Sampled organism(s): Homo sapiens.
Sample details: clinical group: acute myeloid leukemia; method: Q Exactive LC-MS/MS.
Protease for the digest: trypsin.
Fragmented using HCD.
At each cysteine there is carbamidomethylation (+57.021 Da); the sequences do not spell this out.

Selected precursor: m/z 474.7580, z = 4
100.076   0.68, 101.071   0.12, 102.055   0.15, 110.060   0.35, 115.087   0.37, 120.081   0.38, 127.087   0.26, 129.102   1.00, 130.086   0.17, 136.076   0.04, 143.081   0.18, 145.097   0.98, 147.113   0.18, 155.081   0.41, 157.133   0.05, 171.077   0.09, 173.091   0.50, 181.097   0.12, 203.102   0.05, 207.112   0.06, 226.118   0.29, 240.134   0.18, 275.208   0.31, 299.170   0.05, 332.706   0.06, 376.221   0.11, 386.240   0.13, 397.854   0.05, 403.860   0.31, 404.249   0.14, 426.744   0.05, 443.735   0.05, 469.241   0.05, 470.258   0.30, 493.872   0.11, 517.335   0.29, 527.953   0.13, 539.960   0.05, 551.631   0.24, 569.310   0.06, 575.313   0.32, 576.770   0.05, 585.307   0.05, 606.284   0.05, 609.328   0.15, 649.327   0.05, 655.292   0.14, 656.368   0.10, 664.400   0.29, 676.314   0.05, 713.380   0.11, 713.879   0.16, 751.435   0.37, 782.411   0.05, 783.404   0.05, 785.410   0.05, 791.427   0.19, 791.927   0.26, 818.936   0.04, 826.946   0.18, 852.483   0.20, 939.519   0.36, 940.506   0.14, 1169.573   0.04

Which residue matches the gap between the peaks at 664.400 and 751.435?
The peaks are 87.035 apart, matching serine (S) with residue mass 87.032.

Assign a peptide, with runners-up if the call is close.
ATAAGVKQTESTSFLEKK
How sure: 99%

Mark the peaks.
101.071: Imm-Q
102.055: Imm-E
115.087: internal AA-CO
120.081: Imm-F
129.102: y1-H2O
130.086: y1-NH3
143.081: internal AA
145.097: a2
147.113: y1
155.081: b2-H2O
173.091: b2
226.118: b3-H2O
275.208: y2
299.170: internal AAGV
332.706: y5^2
376.221: y6^2
386.240: y3-H2O
404.249: y3
426.744: y7^2
470.258: y8^2
517.335: y4
527.953: y14^3
551.631: y15^3
575.313: y16^3
585.307: y10^2
649.327: y11^2
664.400: y5
713.380: y12^2
713.879: y12^2+i
751.435: y6
782.411: y14-H2O^2
791.427: y14^2
791.927: y14^2+i
826.946: y15^2
852.483: y7
939.519: y8

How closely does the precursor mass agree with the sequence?
The computed m/z is 474.7573; the error is therefore +1.5 ppm.

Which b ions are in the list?
b2.

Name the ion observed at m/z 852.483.
The identity of the m/z 852.483 peak is y7: the last 7 residues (TSFLEKK), charge 1+.

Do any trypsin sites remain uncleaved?
Yes, 2: after K7 and K17.